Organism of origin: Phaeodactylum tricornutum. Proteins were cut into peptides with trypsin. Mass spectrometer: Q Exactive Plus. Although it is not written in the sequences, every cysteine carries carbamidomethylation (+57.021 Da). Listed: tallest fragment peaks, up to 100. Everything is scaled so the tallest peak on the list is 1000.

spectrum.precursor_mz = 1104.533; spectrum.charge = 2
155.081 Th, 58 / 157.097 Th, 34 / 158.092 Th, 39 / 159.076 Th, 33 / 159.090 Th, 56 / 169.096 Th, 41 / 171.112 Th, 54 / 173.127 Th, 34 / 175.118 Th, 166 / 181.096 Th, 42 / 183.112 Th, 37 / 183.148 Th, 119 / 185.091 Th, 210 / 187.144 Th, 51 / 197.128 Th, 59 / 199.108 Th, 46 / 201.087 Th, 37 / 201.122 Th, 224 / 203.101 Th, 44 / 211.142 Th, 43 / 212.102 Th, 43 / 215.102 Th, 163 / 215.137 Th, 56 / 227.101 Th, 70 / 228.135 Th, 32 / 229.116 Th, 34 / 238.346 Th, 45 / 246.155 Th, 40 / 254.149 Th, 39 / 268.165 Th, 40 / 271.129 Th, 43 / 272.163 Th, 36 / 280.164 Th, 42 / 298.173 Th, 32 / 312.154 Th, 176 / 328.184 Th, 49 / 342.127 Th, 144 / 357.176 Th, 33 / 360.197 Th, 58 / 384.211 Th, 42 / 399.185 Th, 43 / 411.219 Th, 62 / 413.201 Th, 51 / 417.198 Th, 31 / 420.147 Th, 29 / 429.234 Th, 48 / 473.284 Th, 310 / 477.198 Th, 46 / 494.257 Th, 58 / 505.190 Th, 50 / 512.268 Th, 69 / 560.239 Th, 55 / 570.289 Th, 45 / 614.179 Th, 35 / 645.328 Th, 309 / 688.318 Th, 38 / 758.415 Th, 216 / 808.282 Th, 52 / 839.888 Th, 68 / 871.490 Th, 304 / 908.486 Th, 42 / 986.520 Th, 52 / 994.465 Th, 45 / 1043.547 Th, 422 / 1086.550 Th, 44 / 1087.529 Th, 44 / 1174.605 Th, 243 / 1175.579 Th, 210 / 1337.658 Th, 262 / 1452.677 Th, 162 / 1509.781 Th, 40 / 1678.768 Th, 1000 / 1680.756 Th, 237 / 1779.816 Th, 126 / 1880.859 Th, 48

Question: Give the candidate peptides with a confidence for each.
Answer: VDITTPEDYMGDILGDINAR [0.99]

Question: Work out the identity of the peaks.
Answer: y1 (175.118); y2 (246.155); y3 (360.197); y4 (473.284); y6 (645.328); y7 (758.415); y8 (871.490); y9 (986.520); y10 (1043.547); y12 (1337.658); y13 (1452.677); y15 (1678.768); y15 2+ (839.888); y16 (1779.816); y17 (1880.859); b2 (215.102); b3 (328.184); b4 (429.234); y1-NH3 (158.092); y5-H2O (570.289); b4-H2O (411.219); b5-H2O (512.268); int. LG (171.112); int. TP-H2O (181.096); int. TT-H2O (185.091); int. IT-CO (187.144); int. IT-H2O (197.128); int. TP (199.108); int. DI-CO (201.122); int. TT (203.101); int. IT (215.137); int. PE (227.101); int. IN (228.135); int. DI (229.116); int. PED (342.127); int. PEDY (505.190)

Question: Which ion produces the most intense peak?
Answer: The peak at m/z 1678.768 is y15: the last 15 residues (PEDYMGDILGDINAR), charge 1+.

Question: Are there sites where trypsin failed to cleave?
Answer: No missed sites.